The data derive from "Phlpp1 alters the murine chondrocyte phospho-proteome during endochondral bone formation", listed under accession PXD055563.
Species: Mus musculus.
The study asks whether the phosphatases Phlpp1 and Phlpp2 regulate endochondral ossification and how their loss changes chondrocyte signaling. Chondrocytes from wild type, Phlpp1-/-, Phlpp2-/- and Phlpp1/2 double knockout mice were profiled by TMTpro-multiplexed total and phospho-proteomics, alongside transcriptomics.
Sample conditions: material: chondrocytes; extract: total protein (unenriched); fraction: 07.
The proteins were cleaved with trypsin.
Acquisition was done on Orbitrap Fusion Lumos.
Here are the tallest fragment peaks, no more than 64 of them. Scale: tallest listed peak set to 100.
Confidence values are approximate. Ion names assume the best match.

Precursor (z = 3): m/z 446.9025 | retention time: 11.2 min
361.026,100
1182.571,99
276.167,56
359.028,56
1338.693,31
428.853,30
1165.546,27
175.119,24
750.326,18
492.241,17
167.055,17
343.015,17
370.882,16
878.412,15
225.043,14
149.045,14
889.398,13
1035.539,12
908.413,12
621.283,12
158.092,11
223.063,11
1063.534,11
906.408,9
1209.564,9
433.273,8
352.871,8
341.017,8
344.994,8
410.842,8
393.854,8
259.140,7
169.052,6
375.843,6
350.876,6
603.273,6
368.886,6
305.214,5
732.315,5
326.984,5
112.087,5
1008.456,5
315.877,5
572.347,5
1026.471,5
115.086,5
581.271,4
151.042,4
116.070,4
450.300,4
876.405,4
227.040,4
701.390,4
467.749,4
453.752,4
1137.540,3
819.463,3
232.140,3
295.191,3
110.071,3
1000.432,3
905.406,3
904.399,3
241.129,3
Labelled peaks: y1 at 175.119; y2 at 276.167; y4 at 492.241; y5 at 621.283; y6 at 750.326; b1 at 433.273; b2^2+ at 295.191; b5^2+ at 467.749; b6 at 1063.534; y1-17 at 158.092; y2-17 at 259.140; y5-18 at 603.273; y6-18 at 732.315; y7-17 at 889.398; b2-17 at 572.347; b3-17 at 701.390; a6 at 1035.539; parent at 1338.693; imm(R-17) at 112.087; intact tag at 305.214
First choice: (+304.21)-QREESETR (confident, 99%)
Modified residues: a TMTpro tag on the N-terminus; Monoisotopic mass: 1337.6860 Da; Precursor mass error: -0.2 ppm; Matched intensity: 30%; Bond coverage: 7 of 7; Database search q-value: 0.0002; Protein match: Protein PRRC2C (Prrc2c, Q3TLH4); Protein positions: 1211-1218; Observed mass: 1337.686 Da; Order not fixed by the main ion series: none